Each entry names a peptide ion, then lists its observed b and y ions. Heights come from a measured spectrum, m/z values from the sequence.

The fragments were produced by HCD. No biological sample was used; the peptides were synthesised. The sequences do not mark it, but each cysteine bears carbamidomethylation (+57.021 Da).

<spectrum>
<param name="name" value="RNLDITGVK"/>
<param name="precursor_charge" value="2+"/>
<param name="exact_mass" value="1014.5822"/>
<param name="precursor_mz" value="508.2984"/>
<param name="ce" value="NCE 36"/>
<ions>
  <p x="147.11" rel_int="58" assignment="y(1)"/>
  <p x="246.18" rel_int="11" assignment="y(2)"/>
  <p x="250.13" rel_int="3" assignment="b(4)^2"/>
  <p x="271.15" rel_int="2" assignment="b(2)"/>
  <p x="303.20" rel_int="15" assignment="y(3)"/>
  <p x="306.68" rel_int="1" assignment="b(5)^2"/>
  <p x="357.20" rel_int="3" assignment="b(6)^2"/>
  <p x="384.24" rel_int="5" assignment="b(3)"/>
  <p x="385.71" rel_int="1" assignment="b(7)^2"/>
  <p x="404.25" rel_int="10" assignment="y(4)"/>
  <p x="499.26" rel_int="92" assignment="b(4)"/>
  <p x="517.33" rel_int="9" assignment="y(5)"/>
  <p x="612.35" rel_int="20" assignment="b(5)"/>
  <p x="632.36" rel_int="2" assignment="y(6)"/>
  <p x="713.39" rel_int="10" assignment="b(6)"/>
  <p x="745.45" rel_int="1" assignment="y(7)"/>
  <p x="770.42" rel_int="100" assignment="b(7)"/>
  <p x="859.49" rel_int="2" assignment="y(8)"/>
  <p x="869.48" rel_int="19" assignment="b(8)"/>
</ions>
</spectrum>

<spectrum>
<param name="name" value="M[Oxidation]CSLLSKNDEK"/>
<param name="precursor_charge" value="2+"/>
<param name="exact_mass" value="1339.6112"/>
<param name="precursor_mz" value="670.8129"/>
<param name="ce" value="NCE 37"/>
<ions>
  <p x="147.11" rel_int="66" assignment="y(1)"/>
  <p x="276.16" rel_int="39" assignment="y(2)"/>
  <p x="308.07" rel_int="90" assignment="b(2)"/>
  <p x="395.11" rel_int="53" assignment="b(3)"/>
  <p x="505.23" rel_int="62" assignment="y(4)"/>
  <p x="633.32" rel_int="23" assignment="y(5)"/>
  <p x="720.35" rel_int="100" assignment="y(6)"/>
  <p x="833.44" rel_int="70" assignment="y(7)"/>
  <p x="946.52" rel_int="54" assignment="y(8)"/>
  <p x="1033.55" rel_int="60" assignment="y(9)"/>
</ions>
</spectrum>

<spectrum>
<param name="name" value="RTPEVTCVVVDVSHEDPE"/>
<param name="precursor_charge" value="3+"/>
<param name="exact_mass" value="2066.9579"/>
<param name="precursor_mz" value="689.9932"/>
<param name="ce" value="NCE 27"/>
<ions>
  <p x="148.06" rel_int="39" assignment="y(1)"/>
  <p x="245.11" rel_int="94" assignment="y(2)"/>
  <p x="342.69" rel_int="3" assignment="b(6)^2"/>
  <p x="422.70" rel_int="6" assignment="b(7)^2"/>
  <p x="472.24" rel_int="15" assignment="b(8)^2"/>
  <p x="484.25" rel_int="4" assignment="b(4)"/>
  <p x="521.77" rel_int="17" assignment="b(9)^2"/>
  <p x="571.31" rel_int="4" assignment="b(10)^2"/>
  <p x="583.32" rel_int="8" assignment="b(5)"/>
  <p x="678.35" rel_int="5" assignment="b(12)^2"/>
  <p x="684.37" rel_int="26" assignment="b(6)"/>
  <p x="790.40" rel_int="6" assignment="b(14)^2"/>
  <p x="812.34" rel_int="7" assignment="y(7)"/>
  <p x="844.40" rel_int="12" assignment="b(7)"/>
  <p x="854.92" rel_int="7" assignment="b(15)^2"/>
  <p x="912.43" rel_int="100" assignment="b(16)^2"/>
  <p x="927.37" rel_int="18" assignment="y(8)"/>
  <p x="943.47" rel_int="29" assignment="b(8)"/>
  <p x="1026.44" rel_int="17" assignment="y(9)"/>
  <p x="1042.54" rel_int="11" assignment="b(9)"/>
  <p x="1125.51" rel_int="11" assignment="y(10)"/>
</ions>
</spectrum>

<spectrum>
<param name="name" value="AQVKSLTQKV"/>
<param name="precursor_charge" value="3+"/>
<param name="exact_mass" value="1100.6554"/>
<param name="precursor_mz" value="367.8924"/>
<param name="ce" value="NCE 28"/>
<ions>
  <p x="118.09" rel_int="13" assignment="y(1)"/>
  <p x="200.10" rel_int="72" assignment="b(2)"/>
  <p x="238.15" rel_int="5" assignment="y(4)^2"/>
  <p x="246.18" rel_int="80" assignment="y(2)"/>
  <p x="299.17" rel_int="12" assignment="b(3)"/>
  <p x="338.21" rel_int="13" assignment="y(6)^2"/>
  <p x="374.24" rel_int="18" assignment="y(3)"/>
  <p x="402.25" rel_int="52" assignment="y(7)^2"/>
  <p x="427.27" rel_int="3" assignment="b(4)"/>
  <p x="451.79" rel_int="43" assignment="y(8)^2"/>
  <p x="475.29" rel_int="68" assignment="y(4)"/>
  <p x="492.80" rel_int="2" assignment="b(9)^2"/>
  <p x="514.30" rel_int="20" assignment="b(5)"/>
  <p x="515.82" rel_int="6" assignment="y(9)^2"/>
  <p x="588.37" rel_int="15" assignment="y(5)"/>
  <p x="627.38" rel_int="5" assignment="b(6)"/>
  <p x="675.40" rel_int="100" assignment="y(6)"/>
  <p x="803.50" rel_int="32" assignment="y(7)"/>
</ions>
</spectrum>

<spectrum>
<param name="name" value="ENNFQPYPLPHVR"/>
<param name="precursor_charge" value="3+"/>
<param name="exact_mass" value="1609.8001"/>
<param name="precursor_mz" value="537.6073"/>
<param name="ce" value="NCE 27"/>
<ions>
  <p x="175.12" rel_int="5" assignment="y(1)"/>
  <p x="244.09" rel_int="6" assignment="b(2)"/>
  <p x="254.65" rel_int="6" assignment="y(4)^2"/>
  <p x="274.19" rel_int="3" assignment="y(2)"/>
  <p x="358.14" rel_int="4" assignment="b(3)"/>
  <p x="359.72" rel_int="20" assignment="y(6)^2"/>
  <p x="411.25" rel_int="2" assignment="y(3)"/>
  <p x="441.25" rel_int="9" assignment="y(7)^2"/>
  <p x="489.78" rel_int="27" assignment="y(8)^2"/>
  <p x="505.20" rel_int="5" assignment="b(4)"/>
  <p x="508.30" rel_int="45" assignment="y(4)"/>
  <p x="621.38" rel_int="4" assignment="y(5)"/>
  <p x="633.26" rel_int="17" assignment="b(5)"/>
  <p x="718.44" rel_int="100" assignment="y(6)"/>
  <p x="730.32" rel_int="6" assignment="b(6)"/>
  <p x="881.50" rel_int="5" assignment="y(7)"/>
  <p x="893.38" rel_int="3" assignment="b(7)"/>
  <p x="978.55" rel_int="14" assignment="y(8)"/>
</ions>
</spectrum>

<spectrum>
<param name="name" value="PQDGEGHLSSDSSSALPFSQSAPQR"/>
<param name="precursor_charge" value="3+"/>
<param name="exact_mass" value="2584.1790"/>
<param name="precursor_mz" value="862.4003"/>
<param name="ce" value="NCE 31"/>
<ions>
  <p x="175.12" rel_int="4" assignment="y(1)"/>
  <p x="226.12" rel_int="11" assignment="b(2)"/>
  <p x="341.15" rel_int="5" assignment="b(3)"/>
  <p x="361.15" rel_int="2" assignment="b(7)^2"/>
  <p x="400.23" rel_int="12" assignment="y(3)"/>
  <p x="417.69" rel_int="1" assignment="b(8)^2"/>
  <p x="461.21" rel_int="2" assignment="b(9)^2"/>
  <p x="471.27" rel_int="5" assignment="y(4)"/>
  <p x="509.26" rel_int="28" assignment="y(9)^2"/>
  <p x="527.21" rel_int="2" assignment="b(5)"/>
  <p x="558.30" rel_int="9" assignment="y(5)"/>
  <p x="562.24" rel_int="11" assignment="b(11)^2"/>
  <p x="565.80" rel_int="3" assignment="y(10)^2"/>
  <p x="605.75" rel_int="7" assignment="b(12)^2"/>
  <p x="649.27" rel_int="3" assignment="b(13)^2"/>
  <p x="686.36" rel_int="7" assignment="y(6)"/>
  <p x="692.78" rel_int="7" assignment="b(14)^2"/>
  <p x="721.29" rel_int="6" assignment="b(7)"/>
  <p x="728.30" rel_int="8" assignment="b(15)^2"/>
  <p x="773.39" rel_int="22" assignment="y(7)"/>
  <p x="784.84" rel_int="1" assignment="b(16)^2"/>
  <p x="834.37" rel_int="7" assignment="b(8)"/>
  <p x="920.46" rel_int="12" assignment="y(8)"/>
  <p x="1001.48" rel_int="2" assignment="y(19)^2"/>
  <p x="1008.44" rel_int="1" assignment="b(10)"/>
  <p x="1017.51" rel_int="100" assignment="y(9)"/>
  <p x="1123.47" rel_int="3" assignment="b(11)"/>
  <p x="1130.60" rel_int="7" assignment="y(10)"/>
  <p x="1201.63" rel_int="3" assignment="y(11)"/>
  <p x="1210.50" rel_int="2" assignment="b(12)"/>
  <p x="1288.66" rel_int="2" assignment="y(12)"/>
  <p x="1384.56" rel_int="1" assignment="b(14)"/>
  <p x="1455.60" rel_int="7" assignment="b(15)"/>
  <p x="1568.68" rel_int="8" assignment="b(16)"/>
</ions>
</spectrum>

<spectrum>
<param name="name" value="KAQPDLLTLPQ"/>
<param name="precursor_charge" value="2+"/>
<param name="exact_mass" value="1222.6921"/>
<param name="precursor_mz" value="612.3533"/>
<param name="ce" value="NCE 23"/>
<ions>
  <p x="147.08" rel_int="2" assignment="y(1)"/>
  <p x="200.14" rel_int="1" assignment="b(2)"/>
  <p x="244.13" rel_int="100" assignment="y(2)"/>
  <p x="328.20" rel_int="3" assignment="b(3)"/>
  <p x="357.21" rel_int="5" assignment="y(3)"/>
  <p x="383.73" rel_int="1" assignment="b(7)^2"/>
  <p x="425.25" rel_int="3" assignment="b(4)"/>
  <p x="434.25" rel_int="2" assignment="b(8)^2"/>
  <p x="458.26" rel_int="1" assignment="y(4)"/>
  <p x="490.79" rel_int="1" assignment="b(9)^2"/>
  <p x="539.32" rel_int="2" assignment="b(10)^2"/>
  <p x="540.28" rel_int="1" assignment="b(5)"/>
  <p x="571.34" rel_int="1" assignment="y(5)"/>
  <p x="653.36" rel_int="2" assignment="b(6)"/>
  <p x="766.45" rel_int="5" assignment="b(7)"/>
  <p x="867.49" rel_int="9" assignment="b(8)"/>
  <p x="896.51" rel_int="1" assignment="y(8)"/>
  <p x="980.58" rel_int="69" assignment="b(9)"/>
</ions>
</spectrum>

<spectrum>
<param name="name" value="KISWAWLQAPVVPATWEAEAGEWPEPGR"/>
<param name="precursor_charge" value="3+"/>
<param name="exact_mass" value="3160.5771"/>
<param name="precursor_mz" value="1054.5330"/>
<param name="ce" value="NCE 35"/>
<ions>
  <p x="175.12" rel_int="36" assignment="y(1)"/>
  <p x="278.15" rel_int="7" assignment="y(5)^2"/>
  <p x="329.19" rel_int="100" assignment="y(3)"/>
  <p x="458.24" rel_int="13" assignment="y(4)"/>
  <p x="555.29" rel_int="82" assignment="y(5)"/>
  <p x="741.37" rel_int="48" assignment="y(6)"/>
  <p x="772.41" rel_int="18" assignment="b(6)"/>
  <p x="870.41" rel_int="19" assignment="y(7)"/>
  <p x="885.50" rel_int="13" assignment="b(7)"/>
  <p x="927.43" rel_int="52" assignment="y(8)"/>
  <p x="998.47" rel_int="45" assignment="y(9)"/>
  <p x="1013.56" rel_int="17" assignment="b(8)"/>
  <p x="1082.56" rel_int="13" assignment="b(19)^2"/>
  <p x="1084.59" rel_int="42" assignment="b(9)"/>
  <p x="1127.51" rel_int="18" assignment="y(10)"/>
  <p x="1198.55" rel_int="38" assignment="y(11)"/>
  <p x="1280.71" rel_int="12" assignment="b(11)"/>
  <p x="1327.59" rel_int="18" assignment="y(12)"/>
  <p x="1379.78" rel_int="31" assignment="b(12)"/>
  <p x="1513.67" rel_int="12" assignment="y(13)"/>
  <p x="1782.81" rel_int="20" assignment="y(16)"/>
</ions>
</spectrum>

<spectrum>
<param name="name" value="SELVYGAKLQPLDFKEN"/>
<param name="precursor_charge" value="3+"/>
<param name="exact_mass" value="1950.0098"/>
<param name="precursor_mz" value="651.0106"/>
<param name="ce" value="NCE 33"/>
<ions>
  <p x="133.06" rel_int="24" assignment="y(1)"/>
  <p x="217.08" rel_int="100" assignment="b(2)"/>
  <p x="262.10" rel_int="7" assignment="y(2)"/>
  <p x="330.17" rel_int="70" assignment="b(3)"/>
  <p x="390.20" rel_int="14" assignment="y(3)"/>
  <p x="429.23" rel_int="9" assignment="b(4)"/>
  <p x="431.72" rel_int="8" assignment="y(7)^2"/>
  <p x="481.27" rel_int="2" assignment="b(9)^2"/>
  <p x="537.27" rel_int="17" assignment="y(4)"/>
  <p x="592.30" rel_int="1" assignment="b(5)"/>
  <p x="616.34" rel_int="4" assignment="y(10)^2"/>
  <p x="650.37" rel_int="2" assignment="b(12)^2"/>
  <p x="651.86" rel_int="3" assignment="y(11)^2"/>
  <p x="652.29" rel_int="7" assignment="y(5)"/>
  <p x="680.37" rel_int="11" assignment="y(12)^2"/>
  <p x="761.90" rel_int="25" assignment="y(13)^2"/>
  <p x="765.38" rel_int="2" assignment="y(6)"/>
  <p x="811.43" rel_int="9" assignment="y(14)^2"/>
  <p x="862.43" rel_int="32" assignment="y(7)"/>
  <p x="867.97" rel_int="3" assignment="y(15)^2"/>
  <p x="961.54" rel_int="2" assignment="b(9)"/>
  <p x="990.49" rel_int="3" assignment="y(8)"/>
  <p x="1089.59" rel_int="2" assignment="b(10)"/>
  <p x="1103.57" rel_int="4" assignment="y(9)"/>
  <p x="1359.73" rel_int="1" assignment="y(12)"/>
</ions>
</spectrum>

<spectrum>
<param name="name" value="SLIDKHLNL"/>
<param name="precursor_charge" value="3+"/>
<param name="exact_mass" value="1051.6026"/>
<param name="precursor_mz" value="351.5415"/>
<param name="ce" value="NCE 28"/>
<ions>
  <p x="132.10" rel_int="100" assignment="y(1)"/>
  <p x="201.12" rel_int="11" assignment="b(2)"/>
  <p x="370.21" rel_int="5" assignment="y(6)^2"/>
  <p x="404.24" rel_int="6" assignment="b(7)^2"/>
  <p x="426.75" rel_int="9" assignment="y(7)^2"/>
  <p x="624.38" rel_int="5" assignment="y(5)"/>
  <p x="739.41" rel_int="14" assignment="y(6)"/>
</ions>
</spectrum>